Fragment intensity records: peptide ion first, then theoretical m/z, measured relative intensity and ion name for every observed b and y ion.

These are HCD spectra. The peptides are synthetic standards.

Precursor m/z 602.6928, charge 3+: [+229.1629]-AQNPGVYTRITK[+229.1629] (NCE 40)
301.207=52 = b1
373.758=4 = y4^2
376.276=53 = y1
424.282=6 = y5^2
429.266=43 = b2
477.323=63 = y2
505.813=5 = y6^2
543.309=100 = b3
555.348=11 = y7^2
583.858=6 = y8^2
590.407=47 = y3
608.835=20 = b9^2
632.385=38 = y9^2
689.406=21 = y10^2
697.383=71 = b5
753.435=24 = y11^2
796.451=51 = b6
959.515=12 = b7
1010.620=7 = y6
1060.562=8 = b8
1263.762=30 = y9
1377.805=7 = y10

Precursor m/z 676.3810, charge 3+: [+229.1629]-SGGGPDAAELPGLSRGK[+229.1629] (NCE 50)
317.202=15 = b1
374.224=11 = b2
376.276=8 = y1
431.245=20 = b3
433.297=24 = y2
472.298=5 = y7^2
488.267=54 = b4
528.840=2 = y8^2
585.319=1 = b5
589.398=1 = y3
664.398=1 = y11^2
676.430=2 = y4
700.346=100 = b6
770.438=5 = y13^2
771.383=31 = b7
842.421=18 = b8
846.536=3 = y6
971.463=12 = b9
1056.673=4 = y8
1084.547=2 = b10
1185.715=2 = y9
1256.752=2 = y10
1327.790=1 = y11

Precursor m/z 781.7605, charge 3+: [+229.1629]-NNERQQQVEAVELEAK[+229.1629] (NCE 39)
224.160=1 = y2^2
344.213=15 = b1
345.223=3 = y4^2
372.204=18 = b4^2
376.276=66 = y1
436.233=8 = b5^2
447.313=96 = y2
458.256=13 = b2
500.262=19 = b6^2
564.291=55 = b7^2
576.355=57 = y3
587.299=21 = b3
613.826=25 = b8^2
678.347=100 = b9^2
689.440=42 = y4
713.865=63 = b10^2
743.400=5 = b4
763.400=28 = b11^2
818.482=35 = y5
827.921=40 = b12^2
871.458=3 = b5
878.991=4 = y13^2
884.463=6 = b13^2
917.551=13 = y6
948.984=10 = b14^2
984.503=3 = b15^2
988.588=12 = y7
999.517=3 = b6
1000.534=4 = y15^2
1117.630=9 = y8
1127.575=4 = b7
1216.699=3 = y9
1226.644=2 = b8
1355.687=4 = b9
1426.724=2 = b10

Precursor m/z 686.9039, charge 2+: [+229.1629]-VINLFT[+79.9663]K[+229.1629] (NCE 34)
329.239=79 = b1
376.276=100 = y1
442.323=42 = b2
556.366=41 = b3
669.450=31 = b4
816.518=25 = b5

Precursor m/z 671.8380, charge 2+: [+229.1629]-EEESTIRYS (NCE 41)
106.050=2 = y1
269.113=12 = y2
359.213=24 = b1
425.214=9 = y3
488.255=36 = b2
537.785=40 = b7^2
538.298=28 = y4
617.298=51 = b3
619.317=7 = b8^2
639.346=12 = y5
704.330=58 = b4
726.378=31 = y6
805.378=100 = b5
855.421=26 = y7
918.462=26 = b6
984.463=34 = y8